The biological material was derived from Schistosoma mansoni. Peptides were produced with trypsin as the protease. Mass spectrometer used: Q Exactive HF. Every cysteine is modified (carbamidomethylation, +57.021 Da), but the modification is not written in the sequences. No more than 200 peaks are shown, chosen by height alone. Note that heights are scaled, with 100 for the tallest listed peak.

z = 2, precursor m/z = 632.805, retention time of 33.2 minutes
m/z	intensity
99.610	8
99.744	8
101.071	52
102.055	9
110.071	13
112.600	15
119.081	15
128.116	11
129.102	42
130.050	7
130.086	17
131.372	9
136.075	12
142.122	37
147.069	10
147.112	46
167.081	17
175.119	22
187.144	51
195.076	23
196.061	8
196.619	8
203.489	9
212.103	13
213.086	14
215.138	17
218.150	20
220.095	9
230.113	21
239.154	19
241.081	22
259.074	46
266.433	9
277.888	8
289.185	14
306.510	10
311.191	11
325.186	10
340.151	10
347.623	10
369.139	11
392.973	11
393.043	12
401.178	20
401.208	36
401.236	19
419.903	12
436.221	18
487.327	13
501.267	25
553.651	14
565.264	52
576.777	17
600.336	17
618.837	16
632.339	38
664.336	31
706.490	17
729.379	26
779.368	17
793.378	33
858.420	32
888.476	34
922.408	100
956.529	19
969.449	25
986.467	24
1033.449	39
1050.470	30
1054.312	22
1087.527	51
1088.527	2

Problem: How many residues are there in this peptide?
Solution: Peptide length = 11 residues.

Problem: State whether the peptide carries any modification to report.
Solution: Yes. Present: oxidation on M8.

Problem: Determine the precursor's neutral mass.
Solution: 1263.595 Da. Working: subtract the proton mass 1.00728 from the m/z, then multiply by 2.

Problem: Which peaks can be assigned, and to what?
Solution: imm(Q) = 101.071 | imm(E) = 102.055 | y1-18 = 129.102 | y1-17 = 130.086 | y1 = 147.112 | a2 = 187.144 | b2 = 215.138 | y2 = 218.150 | y3 = 289.185 | b3-18 = 325.186 | y4 = 436.221 | y5-64 = 501.267 | y5 = 565.264 | y6-64 = 600.336 | y6 = 664.336 | y7-64 = 729.379 | y7 = 793.378 | y8-64 = 858.420 | y8 = 922.408 | y9-17 = 1033.449 | y9 = 1050.470 | y10-64 = 1087.527 | y10-64 iso1 = 1088.527

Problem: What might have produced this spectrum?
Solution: ITQEEVEM[Oxidation]AAK
Confidence: very strong, 99%